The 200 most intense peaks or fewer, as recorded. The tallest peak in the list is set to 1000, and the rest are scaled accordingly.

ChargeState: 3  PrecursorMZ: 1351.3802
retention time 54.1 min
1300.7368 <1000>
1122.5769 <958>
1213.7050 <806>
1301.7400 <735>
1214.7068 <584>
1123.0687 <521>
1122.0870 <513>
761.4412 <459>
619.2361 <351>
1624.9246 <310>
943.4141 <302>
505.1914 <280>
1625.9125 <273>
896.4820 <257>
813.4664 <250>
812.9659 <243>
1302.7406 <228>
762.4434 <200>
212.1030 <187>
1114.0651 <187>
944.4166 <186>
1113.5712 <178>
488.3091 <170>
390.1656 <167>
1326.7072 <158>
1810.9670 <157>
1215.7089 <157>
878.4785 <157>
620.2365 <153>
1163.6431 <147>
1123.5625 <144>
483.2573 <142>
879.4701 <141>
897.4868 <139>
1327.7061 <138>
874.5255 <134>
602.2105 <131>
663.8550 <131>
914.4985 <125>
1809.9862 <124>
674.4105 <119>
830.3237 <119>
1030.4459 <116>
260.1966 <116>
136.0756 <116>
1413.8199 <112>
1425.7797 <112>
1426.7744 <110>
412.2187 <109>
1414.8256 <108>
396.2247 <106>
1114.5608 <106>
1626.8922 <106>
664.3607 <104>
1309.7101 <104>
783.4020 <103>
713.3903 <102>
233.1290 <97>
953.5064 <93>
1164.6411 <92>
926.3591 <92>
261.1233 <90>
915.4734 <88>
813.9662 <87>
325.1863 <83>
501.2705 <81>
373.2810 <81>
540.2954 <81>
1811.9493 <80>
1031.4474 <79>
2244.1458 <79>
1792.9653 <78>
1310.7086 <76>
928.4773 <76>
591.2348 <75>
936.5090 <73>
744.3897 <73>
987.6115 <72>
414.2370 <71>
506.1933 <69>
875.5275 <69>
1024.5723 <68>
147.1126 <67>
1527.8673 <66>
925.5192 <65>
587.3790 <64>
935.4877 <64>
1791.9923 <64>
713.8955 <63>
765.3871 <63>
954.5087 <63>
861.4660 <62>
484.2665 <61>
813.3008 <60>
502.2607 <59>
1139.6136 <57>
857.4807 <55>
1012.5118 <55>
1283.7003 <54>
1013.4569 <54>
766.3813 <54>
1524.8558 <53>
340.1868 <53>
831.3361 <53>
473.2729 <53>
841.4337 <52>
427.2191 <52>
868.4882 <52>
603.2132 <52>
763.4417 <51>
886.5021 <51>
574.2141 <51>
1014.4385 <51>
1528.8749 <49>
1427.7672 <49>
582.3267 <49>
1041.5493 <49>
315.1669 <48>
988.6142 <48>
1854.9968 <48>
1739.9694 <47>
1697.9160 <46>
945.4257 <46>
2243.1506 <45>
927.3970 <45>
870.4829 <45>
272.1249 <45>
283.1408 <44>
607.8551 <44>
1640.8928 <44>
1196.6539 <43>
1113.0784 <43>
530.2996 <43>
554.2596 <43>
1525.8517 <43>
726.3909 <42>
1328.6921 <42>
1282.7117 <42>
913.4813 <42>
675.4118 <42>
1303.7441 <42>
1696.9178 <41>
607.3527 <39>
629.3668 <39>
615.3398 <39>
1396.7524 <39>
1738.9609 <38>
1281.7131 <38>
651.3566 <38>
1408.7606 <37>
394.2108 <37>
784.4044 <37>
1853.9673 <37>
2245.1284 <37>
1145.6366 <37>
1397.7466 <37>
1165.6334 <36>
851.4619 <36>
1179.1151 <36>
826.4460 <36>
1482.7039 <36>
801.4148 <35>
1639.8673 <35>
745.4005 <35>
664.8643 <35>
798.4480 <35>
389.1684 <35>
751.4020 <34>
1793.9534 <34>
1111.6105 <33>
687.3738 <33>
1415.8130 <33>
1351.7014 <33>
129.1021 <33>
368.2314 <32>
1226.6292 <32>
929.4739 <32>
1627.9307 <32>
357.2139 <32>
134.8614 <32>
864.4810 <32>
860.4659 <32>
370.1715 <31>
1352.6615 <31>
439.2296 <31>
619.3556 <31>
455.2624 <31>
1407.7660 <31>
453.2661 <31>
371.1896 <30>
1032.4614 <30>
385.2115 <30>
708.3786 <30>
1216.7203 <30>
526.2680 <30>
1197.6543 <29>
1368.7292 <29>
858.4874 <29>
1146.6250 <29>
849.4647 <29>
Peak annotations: y1 +K = 147.11 | y2 +L = 260.20 | y3 +I = 373.28 | y4 +D = 488.31 | y5 +V = 587.38 | y6 +S = 674.41 | y7 +S = 761.44 | y8 +I = 874.53 | y9 +L = 987.61 | y11 +PE = 1213.71 | y11++ = 607.35 | y12 +S = 1300.74 | y13 +I = 1413.82 | y14 +N = 1527.87 | y15 +P = 1624.92 | y15++ = 812.97 | y16 +N = 1738.96 | y20 = 2243.15 | y20++ = 1122.09 | b4 = 315.17 | b5 +V = 414.24 | b6 +S = 501.27 | b9 +PNA = 783.40 | b10 +L = 896.48 | b11 +G = 953.51 | b13 +PL = 1163.64 | b14 +Y = 1326.71 | b15 +V = 1425.78 | b16 +V = 1524.86 | b17 +D = 1639.87 | b19 +GI = 1809.99 | y1-H2O = 129.10 | y12-NH3 = 1283.70 | y16-NH3++ = 861.47 | y20-H2O++ = 1113.08 | y20-NH3++ = 1113.57 | b5-H2O = 396.22 | b6-H2O = 483.26 | b9-H2O = 765.39 | b10-H2O = 878.48 | b10-NH3 = 879.47 | b11-H2O = 935.49 | b13-H2O = 1145.64 | b13-NH3 = 1146.63 | b15-H2O = 1407.77 | b15-NH3 = 1408.76 | b19-NH3 = 1792.97 | a6 = 473.27 | a10 = 868.49 | a11 = 925.52 | int PN = 212.10 | int PY-CO = 233.13 | int PY = 261.12 | int VDG = 272.12 | int PNA = 283.14 | int PNI = 325.19 | int PEL = 340.19 | int LGSV = 357.21 | int SPNA = 370.17 | int VDGI = 385.21 | int SSVD = 389.17 | int PYE = 390.17 | int PNIS = 412.22 | int ISPE = 427.22 | int NPNI = 439.23 | int PYED = 505.19 | int PYEDN = 619.24 | int PLYVVD = 687.37 | Imm-Y = 136.08 | int PYED isotope = 506.19 | y11++ isotope = 607.86 | int PYEDN isotope = 620.24 | y6 isotope = 675.41 | y7 isotope = 762.44 | y7 2nd isotope = 763.44 | b9 isotope = 784.40 | y15++ isotope = 813.47 | y15++ 2nd isotope = 813.97 | y8 isotope = 875.53 | b10 isotope = 897.49 | b11 isotope = 954.51 | y9 isotope = 988.61 | y20-NH3++ isotope = 1114.07 | y20-NH3++ 2nd isotope = 1114.56 | b13 isotope = 1164.64 | y11 isotope = 1214.71 | y11 2nd isotope = 1215.71 | y11 3rd isotope = 1216.72 | y12 isotope = 1301.74 | y12 2nd isotope = 1302.74 | y12 3rd isotope = 1303.74 | b14 isotope = 1327.71 | y13 isotope = 1414.83 | b15 isotope = 1426.77 | b15 2nd isotope = 1427.77 | b16 isotope = 1525.85 | y14 isotope = 1528.87 | y16 isotope = 1739.97 | b19-NH3 isotope = 1793.95 | y20 isotope = 2244.15
Top candidate: GLGSVSPNALGPLYVVDGIPYEDNPNISPELISSVDILK, very strong, 99%
Modifications: none | Molecular formula: C183H291N43O60 | Mass error: +3.6 ppm | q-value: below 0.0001

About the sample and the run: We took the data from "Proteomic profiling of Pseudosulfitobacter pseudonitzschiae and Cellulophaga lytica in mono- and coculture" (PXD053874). The study covers Cellulophaga lytica and Pseudosulfitobacter pseudonitzschiae. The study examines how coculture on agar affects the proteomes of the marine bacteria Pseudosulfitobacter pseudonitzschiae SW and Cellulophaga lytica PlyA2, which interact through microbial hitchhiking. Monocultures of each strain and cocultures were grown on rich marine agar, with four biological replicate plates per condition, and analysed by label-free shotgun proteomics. Conditions of this sample: material: cells from agar colonies; medium: RMAR agar (1.2% agar). Digestion was done with trypsin. The spectra come from Orbitrap Exploris 480, and fragmentation was by HCD.